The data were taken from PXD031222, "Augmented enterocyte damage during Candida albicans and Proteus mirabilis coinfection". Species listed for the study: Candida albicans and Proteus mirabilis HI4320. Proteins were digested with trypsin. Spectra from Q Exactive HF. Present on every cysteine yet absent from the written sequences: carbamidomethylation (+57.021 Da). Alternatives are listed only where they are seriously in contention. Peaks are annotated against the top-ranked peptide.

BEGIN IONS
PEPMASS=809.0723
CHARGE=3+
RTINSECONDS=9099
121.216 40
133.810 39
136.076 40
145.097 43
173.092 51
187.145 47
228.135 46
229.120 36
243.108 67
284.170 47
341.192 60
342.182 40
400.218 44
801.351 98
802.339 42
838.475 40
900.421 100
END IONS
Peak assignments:
| m/z | ion |
|---|---|
| 145.10 | a2 |
| 173.09 | b2 |
| 228.14 | int. IN |
| 243.11 | int. NQ |
| 284.17 | y2 |
| 341.19 | y3 |
| 400.22 | b4 |
| 801.35 | y7 |
| 900.42 | y8 |
Top candidate: ATINQVLDQETAQLVAEEMGHK, probable, 90%
Monoisotopic mass: 2424.1955 Da
Matched intensity: 63%
Backbone bonds with an ion: 6 of 21
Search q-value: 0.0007
Source protein: Translation initiation factor IF-2 (infB, B4F2B9)
Observed mass: 2424.195 Da